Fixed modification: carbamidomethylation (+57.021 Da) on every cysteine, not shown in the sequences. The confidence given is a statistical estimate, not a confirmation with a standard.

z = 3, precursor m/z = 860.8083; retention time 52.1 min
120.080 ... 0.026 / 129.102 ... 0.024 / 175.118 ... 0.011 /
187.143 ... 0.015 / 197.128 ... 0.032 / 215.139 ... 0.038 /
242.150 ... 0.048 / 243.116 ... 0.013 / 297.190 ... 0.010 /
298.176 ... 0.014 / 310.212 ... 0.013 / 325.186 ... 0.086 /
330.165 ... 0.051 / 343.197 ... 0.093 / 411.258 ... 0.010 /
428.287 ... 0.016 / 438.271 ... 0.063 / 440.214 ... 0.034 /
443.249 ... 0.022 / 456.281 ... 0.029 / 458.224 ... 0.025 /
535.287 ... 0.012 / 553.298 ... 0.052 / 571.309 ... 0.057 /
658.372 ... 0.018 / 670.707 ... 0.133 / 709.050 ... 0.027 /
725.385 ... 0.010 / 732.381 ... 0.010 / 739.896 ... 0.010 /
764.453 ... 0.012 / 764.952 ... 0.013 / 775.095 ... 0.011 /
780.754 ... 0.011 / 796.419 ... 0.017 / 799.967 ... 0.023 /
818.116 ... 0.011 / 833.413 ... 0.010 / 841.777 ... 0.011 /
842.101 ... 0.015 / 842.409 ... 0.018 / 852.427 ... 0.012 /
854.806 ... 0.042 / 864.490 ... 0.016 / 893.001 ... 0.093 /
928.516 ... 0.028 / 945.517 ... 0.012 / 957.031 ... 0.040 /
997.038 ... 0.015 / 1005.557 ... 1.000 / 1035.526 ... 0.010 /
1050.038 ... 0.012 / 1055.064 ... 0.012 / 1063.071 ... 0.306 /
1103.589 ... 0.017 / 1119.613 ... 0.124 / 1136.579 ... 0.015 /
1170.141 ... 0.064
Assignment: GALTLDPGAGEAVLSAQLRSVSAQIR [probable, 90%]
Modifications: none | Formula: C110H190N34O37 | Mass error: -0.0 ppm | Measured neutral mass: 2579.403 Da
Peak labels: {"y1": 175.118, "int(LT-CO)": 187.143, "int(LT-H2O)": 197.128, "int(LT)": 215.139, "b3": 242.150, "b4-H2O": 325.186, "int(TLD)": 330.165, "b4": 343.197, "a5": 428.287, "b5-H2O": 438.271, "int(LTLD)": 443.249, "b5": 456.281, "b6-H2O": 553.298, "b6": 571.309, "y12++": 658.372, "b8": 725.385, "y14++": 764.453, "y14++ M+1": 764.952, "b9": 796.419, "y15++": 799.967, "y24+++": 818.116, "precursor-H2O+++": 854.806, "y16++": 864.490, "y17++": 893.001, "y18++": 928.516, "y19++": 957.031, "y20-NH3++": 997.038, "y20++": 1005.557, "y21++": 1063.071, "y22++": 1119.613, "y23++": 1170.141}

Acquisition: Conditions of this sample: run type: standard. These are HCD spectra. No biological sample was used; the peptides were synthesised.